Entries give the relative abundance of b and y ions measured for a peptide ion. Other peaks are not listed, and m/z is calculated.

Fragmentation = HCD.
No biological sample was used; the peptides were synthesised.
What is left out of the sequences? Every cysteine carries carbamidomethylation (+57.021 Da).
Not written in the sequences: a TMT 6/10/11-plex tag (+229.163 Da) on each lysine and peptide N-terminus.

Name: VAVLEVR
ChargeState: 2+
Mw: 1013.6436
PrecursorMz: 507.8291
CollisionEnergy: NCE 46
productMz: [175.119,274.187,329.239,400.276,403.230,499.344,516.314,612.428,615.382,686.420,741.471]
abundance: [100,100,43,93,4,100,6,38,4,15,19]
assignment: ["y(1)","y(2)","b(1)","b(2)","y(3)","b(3)","y(4)","b(4)","y(5)","y(6)","b(5)"]

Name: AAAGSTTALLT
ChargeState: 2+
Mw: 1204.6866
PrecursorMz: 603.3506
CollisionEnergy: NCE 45
productMz: [120.066,233.150,301.207,372.244,443.282,500.303,587.335,688.383,789.430,860.468]
abundance: [7,6,28,43,55,100,83,39,45,21]
assignment: ["y(1)","y(2)","b(1)","b(2)","b(3)","b(4)","b(5)","b(6)","b(7)","b(8)"]

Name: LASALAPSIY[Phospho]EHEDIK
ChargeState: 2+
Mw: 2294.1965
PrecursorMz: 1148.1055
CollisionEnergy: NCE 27
productMz: [343.254,376.276,414.291,489.360,501.323,572.361,604.387,685.445,733.429,756.482,770.368,870.488,903.929,940.567,976.982,1053.651,1242.561,1425.723,1442.677,1539.729,1610.766,1806.851,1919.935]
abundance: [12,28,12,39,9,21,10,43,4,100,4,7,2,2,3,4,4,3,5,40,12,5,3]
assignment: ["b(1)","y(1)","b(2)","y(2)","b(3)","b(4)","y(3)","b(5)","y(4)","b(6)","y(10)++","y(5)","b(14)++","b(8)","y(15)++","b(9)","y(7)","b(11)","y(9)","y(10)","y(11)","b(14)","b(15)"]

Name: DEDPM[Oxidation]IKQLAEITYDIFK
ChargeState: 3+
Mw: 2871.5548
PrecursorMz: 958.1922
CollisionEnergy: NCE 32
productMz: [345.197,376.276,474.240,523.344,589.267,636.428,652.352,716.381,751.455,772.923,808.442,833.355,872.963,914.518,929.505,964.069,980.029,1015.566,1020.611,1061.561,1119.074,1128.650,1142.655,1175.616,1200.168,1249.151,1257.693,1264.690,1328.730,1441.814,1569.873]
abundance: [8,22,9,19,100,33,9,13,17,21,19,2,30,18,24,8,11,35,6,3,22,18,54,8,4,3,15,3,18,7,5]
assignment: ["b(1)","y(1)","b(2)","y(2)","b(3)","y(3)","b(7)++","b(8)++","y(4)","b(9)++","b(10)++","b(5)","b(11)++","y(5)","b(12)++","y(12)++","b(13)++","y(6)","y(13)++","b(14)++","b(15)++","y(7)","y(15)++","b(16)++","y(16)++","b(17)++","y(8)","y(17)++","y(9)","y(10)","y(11)"]

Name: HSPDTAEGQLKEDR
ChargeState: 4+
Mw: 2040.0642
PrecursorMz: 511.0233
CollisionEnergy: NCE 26
productMz: [175.119,227.634,290.146,333.674,367.229,384.198,388.727,419.716,445.269,454.261,484.238,509.298,529.944,537.809,558.955,602.330,637.849,666.341,688.373,745.886,794.412]
abundance: [12,12,12,59,24,29,6,24,12,47,24,12,59,82,12,100,65,18,65,29,12]
assignment: ["y(1)","b(2)++","y(2)","b(4)++","b(1)","b(5)++","y(4)++","b(6)++","y(5)++","b(2)","b(7)++","y(6)++","y(12)+++","y(7)++","y(13)+++","y(8)++","y(9)++","b(4)","y(10)++","y(11)++","y(12)++"]

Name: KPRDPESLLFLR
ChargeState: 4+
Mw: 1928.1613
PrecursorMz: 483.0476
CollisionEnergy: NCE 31
productMz: [175.119,319.208,394.573,423.584,435.271,461.278,478.308,498.973,548.355,591.356,634.872,671.878,691.414,747.956,748.472,821.490,974.567]
abundance: [10,100,10,10,19,10,5,14,19,24,10,5,14,14,19,5,33]
assignment: ["y(1)","b(4)+++","b(6)+++","b(7)+++","y(3)","b(8)+++","b(4)++","b(9)+++","y(4)","b(6)++","b(7)++","y(11)++","b(8)++","b(9)++","y(6)","b(10)++","y(8)"]

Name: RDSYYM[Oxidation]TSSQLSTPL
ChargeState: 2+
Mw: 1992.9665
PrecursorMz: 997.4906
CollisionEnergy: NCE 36
productMz: [229.155,330.202,386.271,501.298,581.774,588.330,625.290,668.806,732.835,751.394,789.377,832.893,914.457,1061.492,1080.524,1336.604,1464.663]
abundance: [100,9,4,9,3,2,4,5,26,3,8,6,5,1,1,2,2]
assignment: ["y(2)","y(3)","b(1)","b(2)","b(7)++","b(3)","b(8)++","b(9)++","b(10)++","b(4)","b(11)++","b(12)++","b(5)","b(6)","y(10)","b(9)","b(10)"]

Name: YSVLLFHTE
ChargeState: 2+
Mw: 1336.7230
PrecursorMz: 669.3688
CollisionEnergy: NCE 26
productMz: [148.060,249.108,386.167,393.234,480.266,533.235,545.318,579.334,595.842,646.320,692.418,759.404,805.502,945.504,952.570,1089.629]
abundance: [1,15,51,4,2,15,100,10,89,5,29,2,63,1,88,5]
assignment: ["y(1)","y(2)","y(3)","b(1)","b(2)","y(4)","b(7)++","b(3)","b(8)++","y(5)","b(4)","y(6)","b(5)","y(8)","b(6)","b(7)"]

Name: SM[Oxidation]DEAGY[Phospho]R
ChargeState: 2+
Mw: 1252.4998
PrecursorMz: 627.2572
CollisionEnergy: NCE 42
productMz: [175.119,317.202,418.149,464.238,475.170,546.207,579.265,675.250,708.307,779.344,790.277,836.366]
abundance: [100,49,12,8,20,83,20,86,12,5,29,12]
assignment: ["y(1)","b(1)","y(2)","b(2)","y(3)","y(4)","b(3)","y(5)","b(4)","b(5)","y(6)","b(6)"]

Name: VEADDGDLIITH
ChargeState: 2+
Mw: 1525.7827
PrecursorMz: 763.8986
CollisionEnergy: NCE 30
productMz: [156.077,257.124,329.239,370.208,458.281,483.293,596.377,644.345,759.372,931.421,1044.505,1157.589,1270.673,1371.720]
abundance: [74,100,10,28,11,7,8,12,18,73,78,75,35,26]
assignment: ["y(1)","y(2)","b(1)","y(3)","b(2)","y(4)","y(5)","b(4)","b(5)","b(7)","b(8)","b(9)","b(10)","b(11)"]